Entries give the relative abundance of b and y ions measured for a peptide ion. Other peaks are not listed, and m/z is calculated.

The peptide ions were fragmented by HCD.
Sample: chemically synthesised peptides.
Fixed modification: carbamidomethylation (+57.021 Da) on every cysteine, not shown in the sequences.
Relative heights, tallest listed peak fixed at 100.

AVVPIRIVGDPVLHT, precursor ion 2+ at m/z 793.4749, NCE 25
120.066 1.4 = y1
171.113 7.6 = b2
257.124 72.4 = y2
270.181 4.8 = b3
370.208 21.9 = y3
559.340 6.6 = b11(2+)
566.330 80.2 = y5
608.874 4.4 = b12(2+)
658.888 19.4 = y12(2+)
665.416 2.5 = b13(2+)
708.422 7.4 = y13(2+)
733.946 80.4 = b14(2+)
738.378 3.7 = y7
749.503 2.3 = b7
848.572 6.1 = b8
1020.620 100.0 = b10
1216.741 25.3 = b12
1316.769 7.6 = y12
1329.825 65.8 = b13

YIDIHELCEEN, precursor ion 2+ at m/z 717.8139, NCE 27
133.061 91.6 = y1
262.103 22.4 = y2
277.155 41.0 = b2
391.146 7.3 = y3
392.182 22.8 = b3
522.745 7.3 = b8(2+)
551.177 17.2 = y4
587.266 14.8 = b9(2+)
642.325 23.2 = b5
651.787 11.8 = b10(2+)
664.261 11.9 = y5
771.367 59.2 = b6
793.303 5.2 = y6
884.451 60.5 = b7
930.362 17.0 = y7
1043.446 12.5 = y8
1044.482 45.0 = b8
1158.473 100.0 = y9
1173.525 81.0 = b9
1271.557 8.3 = y10
1302.567 66.7 = b10

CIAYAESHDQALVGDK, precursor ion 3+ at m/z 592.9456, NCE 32
147.113 28.4 = y1
262.140 12.2 = y2
274.122 47.9 = b2
319.161 57.2 = y3
345.159 25.4 = b3
418.230 30.7 = y4
491.751 18.7 = y9(2+)
531.314 10.9 = y5
535.267 23.6 = y10(2+)
588.243 2.3 = b10(2+)
599.789 10.5 = y11(2+)
602.351 10.9 = y6
635.307 45.9 = y12(2+)
716.839 45.3 = y13(2+)
730.409 10.8 = y7
752.357 100.0 = y14(2+)
808.899 4.1 = y15(2+)
845.436 27.6 = y8
982.495 20.4 = y9
1069.527 25.6 = y10
1198.570 8.8 = y11
1269.607 10.0 = y12

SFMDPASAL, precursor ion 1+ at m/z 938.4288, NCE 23
235.108 3.7 = b2
290.171 1.7 = y3
458.261 100.0 = y5
481.175 10.9 = b4
573.288 20.5 = y6
578.228 4.7 = b5
649.265 29.2 = b6
704.328 8.5 = y7
736.297 50.1 = b7
807.334 95.8 = b8

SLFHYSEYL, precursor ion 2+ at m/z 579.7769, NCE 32
132.102 96.2 = y1
201.123 12.5 = b2
295.165 45.7 = y2
485.251 52.3 = b4
648.314 53.9 = b5
735.346 34.7 = b6
864.389 100.0 = b7
958.430 5.9 = y7
1027.452 27.1 = b8

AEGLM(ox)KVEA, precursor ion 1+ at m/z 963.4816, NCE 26
201.087 2.3 = b2
258.108 4.1 = b3
371.193 9.6 = b4
446.261 28.1 = y4
518.228 21.9 = b5
593.296 12.9 = y5
646.323 30.4 = b6
706.380 2.0 = y6
745.391 100.0 = b7
763.402 17.2 = y7
874.434 49.1 = b8
892.444 3.0 = y8

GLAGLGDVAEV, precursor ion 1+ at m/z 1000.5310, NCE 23
171.113 0.5 = b2
242.150 1.3 = b3
247.129 1.5 = y2
299.171 3.8 = b4
318.166 2.3 = y3
412.255 14.7 = b5
417.234 1.5 = y4
469.277 6.8 = b6
532.261 2.1 = y5
584.304 32.9 = b7
589.283 14.7 = y6
683.372 100.0 = b8
702.367 8.4 = y7
754.409 74.2 = b9
759.388 30.6 = y8
830.425 25.0 = y9
883.452 86.5 = b10
943.509 0.5 = y10

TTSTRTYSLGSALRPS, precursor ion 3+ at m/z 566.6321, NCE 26
106.050 13.4 = y1
203.103 44.3 = y2
272.166 3.9 = y5(2+)
290.135 5.0 = b3
315.682 4.5 = y6(2+)
344.193 2.9 = y7(2+)
359.204 8.0 = y3
391.182 4.8 = b4
400.735 3.4 = y8(2+)
406.201 4.0 = b7(2+)
449.717 7.8 = b8(2+)
472.288 29.7 = y4
506.259 6.0 = b9(2+)
534.770 3.3 = b10(2+)
543.325 24.6 = y5
578.286 2.0 = b11(2+)
630.357 25.4 = y6
648.331 4.7 = b6
654.357 12.4 = y12(2+)
687.378 75.9 = y7
704.881 11.1 = y13(2+)
748.397 100.0 = y14(2+)
796.923 5.7 = b15(2+)
798.921 9.2 = y15(2+)
800.462 7.4 = y8
811.394 5.3 = b7
887.495 5.1 = y9
898.427 22.6 = b8
1011.511 10.2 = b9
1068.532 5.1 = b10

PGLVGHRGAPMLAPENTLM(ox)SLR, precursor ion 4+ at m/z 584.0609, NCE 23
155.081 2.8 = b2
175.119 4.7 = y1
318.181 3.9 = y5(2+)
368.705 3.7 = y6(2+)
375.235 7.3 = y3
396.222 4.8 = b12(3+)
419.901 5.9 = b13(3+)
423.241 2.2 = b9(2+)
425.726 3.2 = y7(2+)
522.270 25.0 = y4
533.280 10.5 = b16(3+)
537.287 19.8 = b11(2+)
538.774 53.4 = y9(2+)
566.963 17.2 = b17(3+)
574.292 6.9 = y10(2+)
593.829 38.3 = b12(2+)
629.348 100.0 = b13(2+)
635.354 15.8 = y5
656.336 2.8 = y18(3+)
736.402 7.3 = y6
742.396 14.6 = b15(2+)
799.417 12.0 = b16(2+)
849.941 12.2 = b17(2+)
850.445 14.7 = y7
906.483 2.2 = b18(2+)
979.488 4.0 = y8
1076.541 11.5 = y9

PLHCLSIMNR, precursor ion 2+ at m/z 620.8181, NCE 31
175.119 9.3 = y1
211.144 1.5 = b2
348.203 5.4 = b3
420.202 3.1 = y3
508.234 1.7 = b4
515.750 45.0 = y8(2+)
533.286 1.1 = y4
572.292 6.3 = y9(2+)
620.318 100.0 = y5
733.403 12.2 = y6
893.433 35.3 = y7
1030.492 8.6 = y8
1143.576 1.3 = y9